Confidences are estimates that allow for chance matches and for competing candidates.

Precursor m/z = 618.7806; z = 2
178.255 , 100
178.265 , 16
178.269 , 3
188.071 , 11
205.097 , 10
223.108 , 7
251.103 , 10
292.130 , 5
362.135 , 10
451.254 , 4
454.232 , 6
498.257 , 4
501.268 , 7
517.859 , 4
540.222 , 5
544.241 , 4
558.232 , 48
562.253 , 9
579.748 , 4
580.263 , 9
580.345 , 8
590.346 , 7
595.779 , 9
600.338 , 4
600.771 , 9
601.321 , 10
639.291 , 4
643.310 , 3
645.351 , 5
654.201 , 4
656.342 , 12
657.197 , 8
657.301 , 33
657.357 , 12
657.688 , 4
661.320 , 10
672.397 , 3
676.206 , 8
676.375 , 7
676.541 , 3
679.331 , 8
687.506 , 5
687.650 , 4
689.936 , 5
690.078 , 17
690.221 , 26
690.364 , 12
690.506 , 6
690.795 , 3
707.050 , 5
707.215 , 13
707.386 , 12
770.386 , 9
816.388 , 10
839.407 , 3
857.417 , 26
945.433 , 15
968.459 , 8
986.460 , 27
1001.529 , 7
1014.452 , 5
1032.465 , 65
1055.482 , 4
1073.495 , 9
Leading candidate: YSESLVHESW
Estimated confidence: very strong
Not ruled out: none close
Mods: none | Formula: C56H77N13O19 | Monoisotopic mass: 1235.5459 Da | Share of listed intensity explained: 46% | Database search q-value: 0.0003 | Species: Homo sapiens | Precursor neutral mass: 1235.547 Da | Residues the ladder does not order: none
Peak assignments: 205.097 [y1]; 223.108 [a2]; 251.103 [b2]; 292.130 [y2]; 362.135 [b3-H2O]; 540.222 [y4-H2O]; 558.232 [y4]; 562.253 [b5-H2O]; 580.263 [b5]; 639.291 [y5-H2O]; 657.301 [y5]; 661.320 [b6-H2O]; 679.331 [b6]; 770.386 [y6]; 816.388 [b7]; 839.407 [y7-H2O]; 857.417 [y7]; 945.433 [b8]; 986.460 [y8]; 1014.452 [b9-H2O]; 1032.465 [b9]; 1055.482 [y9-H2O]; 1073.495 [y9]

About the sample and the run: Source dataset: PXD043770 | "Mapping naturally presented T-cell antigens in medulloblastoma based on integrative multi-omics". The sample was taken from Homo sapiens. Conditions of this sample: material: brain tumor tissue; clinical group: medulloblastoma; extract: HLA class I immunoprecipitation (W6/32). Prep note: protease digestion skipped. Fragmentation was carried out by CID, with Orbitrap Fusion Lumos as the instrument.